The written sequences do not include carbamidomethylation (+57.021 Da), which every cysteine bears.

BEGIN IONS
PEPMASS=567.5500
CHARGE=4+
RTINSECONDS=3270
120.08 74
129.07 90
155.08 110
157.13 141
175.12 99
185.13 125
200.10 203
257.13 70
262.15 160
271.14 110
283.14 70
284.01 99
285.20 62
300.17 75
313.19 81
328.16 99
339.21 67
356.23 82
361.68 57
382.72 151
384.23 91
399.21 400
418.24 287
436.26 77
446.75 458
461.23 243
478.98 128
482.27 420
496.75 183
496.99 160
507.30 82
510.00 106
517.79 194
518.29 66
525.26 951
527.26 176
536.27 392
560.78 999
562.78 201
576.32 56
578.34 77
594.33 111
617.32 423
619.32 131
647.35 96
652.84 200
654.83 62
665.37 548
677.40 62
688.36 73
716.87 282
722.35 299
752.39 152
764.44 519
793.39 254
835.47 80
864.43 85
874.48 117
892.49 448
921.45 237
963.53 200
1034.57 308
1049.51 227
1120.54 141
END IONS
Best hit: SPGPLAAAVAGAALAGAGAAWHHSR (likely) or PSGPLAAAVAGAALAGAGAAWHHSR (unlikely)
Precursor neutral mass: 2266.171 Da
Explained peaks, taking the likeliest candidate: y11++ (560.78) | y10++ (525.26) | b8 (665.37) | b9 (764.44) | b11 (892.49) | y12++ (617.32) | y3 (399.21) | y4 (536.27) | b13 (1034.57) | y5 (722.35) | y15++ (716.87) | y6 (793.39) | y8++ (461.23) | y8 (921.45) | y10 (1049.51) | AGA internal (200.10) | y13++ (652.84) | b12 (963.53) | y9++ (496.75) | y2 (262.15) | y16++ (752.39) | LA-CO internal (157.13) | y11 (1120.54) | LA internal (185.13) | b11-H2O (874.48) | b7 (594.33) | AGAA internal (271.14) | PG internal (155.08) | y1 (175.12) | b8-H2O (647.35) | AG internal (129.07) | y7 (864.43) | PGPLAA internal (507.30) | AAAV internal (313.19) | b10 (835.47) | PGPLA internal (436.26) | y14++ (688.36) | AGAG internal (257.13) | GPLA internal (339.21) | y5++ (361.68) | b7-H2O (576.32)

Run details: The biological material was derived from Homo sapiens. Cleavage enzyme: trypsin. The experiment used HCD for fragmentation.